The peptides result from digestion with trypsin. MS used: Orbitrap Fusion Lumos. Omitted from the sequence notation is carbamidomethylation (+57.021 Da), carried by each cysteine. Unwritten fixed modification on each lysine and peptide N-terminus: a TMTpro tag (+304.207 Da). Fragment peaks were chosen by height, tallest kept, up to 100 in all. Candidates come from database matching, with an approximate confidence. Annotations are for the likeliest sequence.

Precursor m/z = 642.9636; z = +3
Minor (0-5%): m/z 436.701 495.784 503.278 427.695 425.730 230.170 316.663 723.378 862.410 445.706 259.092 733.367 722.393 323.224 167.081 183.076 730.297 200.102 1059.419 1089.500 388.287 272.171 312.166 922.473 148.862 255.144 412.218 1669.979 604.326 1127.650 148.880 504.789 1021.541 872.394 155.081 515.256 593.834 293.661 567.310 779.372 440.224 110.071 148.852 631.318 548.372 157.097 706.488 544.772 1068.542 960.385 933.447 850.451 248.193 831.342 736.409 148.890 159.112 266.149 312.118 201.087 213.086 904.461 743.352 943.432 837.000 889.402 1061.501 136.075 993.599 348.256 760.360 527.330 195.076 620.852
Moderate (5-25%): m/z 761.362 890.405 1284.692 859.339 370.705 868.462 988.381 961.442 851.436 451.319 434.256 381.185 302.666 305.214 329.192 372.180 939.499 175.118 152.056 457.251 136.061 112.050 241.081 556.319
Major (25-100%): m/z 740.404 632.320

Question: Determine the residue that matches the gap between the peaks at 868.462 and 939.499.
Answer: Measured gap 71.037 versus residue mass 71.037: a match to alanine (A).

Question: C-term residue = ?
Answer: Arginine, symbol R.

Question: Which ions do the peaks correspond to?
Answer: 175.12 = y1 +R | 272.17 = y2 +P | 329.19 = y3 +G | 457.25 = y4 +Q | 556.32 = y5 +V | 740.40 = y7 +PS | 370.71 = y7++ | 868.46 = y8 +Q | 939.50 = y9 +A | 1068.54 = y10 +E | 434.26 = b1 +E | 730.30 = b3 +S[Phospho]E | 859.34 = b4 +E | 988.38 = b5 +E | 1059.42 = b6 +A | 255.14 = y2-NH3 | 312.17 = y3-NH3 | 440.22 = y4-NH3 | 722.39 = y7-H2O | 723.38 = y7-NH3 | 850.45 = y8-H2O | 851.44 = y8-NH3 | 425.73 = y8-H2O++ | 922.47 = y9-NH3 | 503.28 = b2-H3PO4 | 632.32 = b3-H3PO4 | 761.36 = b4-H3PO4 | 890.41 = b5-H3PO4 | 961.44 = b6-H3PO4 | 1089.50 = b7-H3PO4 | 831.34 = a4 | 960.39 = a5 | 155.08 = int GP | 183.08 = int EA-H2O | 200.10 = int AQ | 201.09 = int EA | 241.08 = int EE-H2O | 259.09 = int EE | 412.22 = int QPSV | 305.21 = whole tag

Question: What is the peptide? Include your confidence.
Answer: ES[Phospho]EEEAQPSVQGPR (confidence 99%)

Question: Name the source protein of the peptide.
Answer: DNA mismatch repair protein Msh6 (Msh6, P54276), residues 226 to 239.